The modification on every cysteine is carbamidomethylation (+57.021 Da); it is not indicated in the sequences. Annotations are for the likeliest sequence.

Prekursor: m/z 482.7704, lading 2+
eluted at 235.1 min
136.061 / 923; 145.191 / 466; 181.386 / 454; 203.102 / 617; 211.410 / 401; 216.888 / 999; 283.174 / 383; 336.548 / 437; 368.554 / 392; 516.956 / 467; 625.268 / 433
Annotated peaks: b2+ = 203.102
Best match: TTKETKEK, 60%; else another sequence or form, 40%
Neutral mass: 963.526 Da

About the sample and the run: Species in the dataset: Candida albicans and Proteus mirabilis HI4320. Conditions of this sample: strain: HI4320; medium: KBM cell culture medium; treatment: none (unconditioned medium); time: 5 h. Digested with trypsin. MS used: Q Exactive HF.